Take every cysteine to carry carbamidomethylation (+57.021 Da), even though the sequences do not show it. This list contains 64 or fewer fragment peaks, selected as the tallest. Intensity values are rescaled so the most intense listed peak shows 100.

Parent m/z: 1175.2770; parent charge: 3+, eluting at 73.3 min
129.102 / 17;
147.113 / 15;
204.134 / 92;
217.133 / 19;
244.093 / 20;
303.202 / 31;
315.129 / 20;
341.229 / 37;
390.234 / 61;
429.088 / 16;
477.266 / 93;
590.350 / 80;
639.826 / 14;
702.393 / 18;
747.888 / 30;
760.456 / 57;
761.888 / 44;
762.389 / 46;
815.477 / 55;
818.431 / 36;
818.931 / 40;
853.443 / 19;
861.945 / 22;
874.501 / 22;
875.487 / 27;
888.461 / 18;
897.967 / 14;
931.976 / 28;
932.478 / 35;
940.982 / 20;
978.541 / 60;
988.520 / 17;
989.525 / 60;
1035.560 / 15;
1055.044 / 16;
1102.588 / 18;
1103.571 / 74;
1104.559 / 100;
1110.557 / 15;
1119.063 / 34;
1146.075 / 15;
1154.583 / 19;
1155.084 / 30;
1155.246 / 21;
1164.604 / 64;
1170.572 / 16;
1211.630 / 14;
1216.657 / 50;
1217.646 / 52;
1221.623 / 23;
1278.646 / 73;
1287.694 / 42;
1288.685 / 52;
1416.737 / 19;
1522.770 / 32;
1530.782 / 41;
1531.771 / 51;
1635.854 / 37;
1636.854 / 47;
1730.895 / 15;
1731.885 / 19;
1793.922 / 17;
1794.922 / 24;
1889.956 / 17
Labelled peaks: 129.102 = y1-18 | 147.113 = y1 | 204.134 = y2 | 244.093 = internal NE | 303.202 = y3 | 315.129 = internal NEA | 341.229 = b3 | 390.234 = y4 | 477.266 = y5 | 590.350 = y6 | 639.826 = b12^2 | 702.393 = b6 | 760.456 = y8 | 761.888 = b14^2 | 762.389 = b14^2+i | 815.477 = b7 | 818.431 = b15^2 | 818.931 = b15^2+i | 861.945 = b16^2 | 875.487 = y9 | 888.461 = b17-18^2 | 931.976 = b18-18^2 | 932.478 = b18-18^2+i | 940.982 = b18^2 | 978.541 = b8 | 988.520 = b19-18^2 | 989.525 = y10 | 1035.560 = b9 | 1103.571 = y11 | 1110.557 = b21-17^2 | 1119.063 = b21^2 | 1146.075 = b22-17^2 | 1154.583 = b22^2 | 1155.084 = b22^2+i | 1164.604 = b10 | 1216.657 = y12 | 1221.623 = b11 | 1278.646 = b12 | 1287.694 = y13 | 1416.737 = y14 | 1522.770 = b14 | 1530.782 = y15 | 1635.854 = b15 | 1636.854 = b15+i | 1730.895 = y17 | 1731.885 = y17+i | 1793.922 = b17 | 1794.922 = b17+i
Shortlist:
  ALRPTYIYGEGGPFLSASINEALNNN(+0.98)GILSSVGK [85%]
  ALRPTYIYGEGGPFLSASINEALNN(+0.98)NGILSSVGK [10%]
Modifications: deamidation on N26
Calculated mass: 3522.7995 Da
Matched intensity: 79%
Protein match: 3 beta-hydroxysteroid dehydrogenase/Delta 5-->4-isomerase type 2 (HSD3B2, P26439)
Protein positions: 183-216
Residues the ladder does not order: A1-R3, P4-Y6, P13-F14, G27-I28

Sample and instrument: The sample is from Homo sapiens. Sample details: clinical group: histologically normal; time: adult; material: adrenal gland; extract: SDS-PAGE gel protein fractionation; method: gel fractionation, LTQ Orbitrap Velos; fraction: 23. Fragmentation technique: HCD.